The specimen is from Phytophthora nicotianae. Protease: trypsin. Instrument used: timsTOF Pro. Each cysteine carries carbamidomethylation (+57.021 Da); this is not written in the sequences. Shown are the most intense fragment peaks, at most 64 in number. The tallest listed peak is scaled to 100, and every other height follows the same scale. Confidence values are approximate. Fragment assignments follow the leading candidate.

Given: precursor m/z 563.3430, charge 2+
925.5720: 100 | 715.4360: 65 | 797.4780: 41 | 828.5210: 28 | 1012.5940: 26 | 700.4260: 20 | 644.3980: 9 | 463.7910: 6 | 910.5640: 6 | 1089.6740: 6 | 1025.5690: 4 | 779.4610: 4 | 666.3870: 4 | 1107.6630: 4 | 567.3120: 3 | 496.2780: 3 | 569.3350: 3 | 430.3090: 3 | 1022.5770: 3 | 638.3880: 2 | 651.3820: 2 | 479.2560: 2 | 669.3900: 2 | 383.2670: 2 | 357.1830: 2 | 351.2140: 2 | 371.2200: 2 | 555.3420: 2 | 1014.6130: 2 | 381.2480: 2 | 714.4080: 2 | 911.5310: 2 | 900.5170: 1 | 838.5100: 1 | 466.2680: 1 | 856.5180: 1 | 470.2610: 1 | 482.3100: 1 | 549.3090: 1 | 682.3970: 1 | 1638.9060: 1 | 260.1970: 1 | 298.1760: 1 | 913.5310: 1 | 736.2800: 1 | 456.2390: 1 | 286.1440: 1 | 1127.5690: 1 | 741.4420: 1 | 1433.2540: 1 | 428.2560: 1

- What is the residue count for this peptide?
  A total of 11 residues.

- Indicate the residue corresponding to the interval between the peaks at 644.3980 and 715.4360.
  Observed difference: 71.0380. Matching residue: alanine (A). Residue mass: 71.0371.

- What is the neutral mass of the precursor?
  By the relation M = (m/z − 1.00728) × 2, M is 1124.671 Da.

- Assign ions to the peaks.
  260.1970,y2 +LK
644.3980,y6
715.4360,y7 +A
828.5210,y8 +I
925.5720,y9 +P
298.1760,b3 +LSP
381.2480,int(PIAV)
496.2780,int(PIAVD)
567.3120,int(PIAVDA)

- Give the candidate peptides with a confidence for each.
  - LSPIAVDAVLK (confidence 90%)

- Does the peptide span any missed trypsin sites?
  Missed cleavages: none.

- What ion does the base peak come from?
  At m/z 925.5720 the ion is y9, which denotes the last 9 residues (PIAVDAVLK), charge 1+.

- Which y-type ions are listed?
  y2, y6, y7, y8 and y9.